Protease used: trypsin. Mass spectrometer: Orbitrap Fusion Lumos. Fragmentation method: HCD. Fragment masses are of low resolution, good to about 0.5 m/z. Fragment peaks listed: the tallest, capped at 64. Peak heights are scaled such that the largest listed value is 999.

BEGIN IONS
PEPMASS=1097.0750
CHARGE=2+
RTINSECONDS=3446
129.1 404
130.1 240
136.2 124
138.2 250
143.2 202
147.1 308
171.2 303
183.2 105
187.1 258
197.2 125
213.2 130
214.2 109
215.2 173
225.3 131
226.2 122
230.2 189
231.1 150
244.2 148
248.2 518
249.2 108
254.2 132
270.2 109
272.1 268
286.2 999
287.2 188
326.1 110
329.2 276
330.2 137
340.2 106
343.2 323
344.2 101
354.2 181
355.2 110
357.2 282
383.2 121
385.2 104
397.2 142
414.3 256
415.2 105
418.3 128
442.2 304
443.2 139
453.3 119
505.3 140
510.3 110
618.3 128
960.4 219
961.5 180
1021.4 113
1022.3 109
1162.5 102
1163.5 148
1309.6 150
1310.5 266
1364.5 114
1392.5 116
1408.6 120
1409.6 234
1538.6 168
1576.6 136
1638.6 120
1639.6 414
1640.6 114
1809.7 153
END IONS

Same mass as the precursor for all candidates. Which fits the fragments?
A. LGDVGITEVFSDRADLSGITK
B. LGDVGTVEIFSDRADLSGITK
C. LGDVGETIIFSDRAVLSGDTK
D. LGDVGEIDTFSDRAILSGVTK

The answer is A, LGDVGITEVFSDRADLSGITK. Count of matched b and y ions: 14 for A, 12 for B, 7 for C and 6 for D.

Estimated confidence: 0.99
Peak assignments: {"129.1": "y1-H2O", "143.2": "a2", "147.1": "y1", "171.2": "b2", "230.2": "y2-H2O", "248.2": "y2", "286.2": "b3", "343.2": "y3-H2O", "357.2": "a4", "385.2": "b4", "414.3": "a5", "418.3": "y4", "442.2": "b5", "505.3": "y5", "618.3": "y6", "960.4": "y9", "1162.5": "y11", "1309.6": "y12"}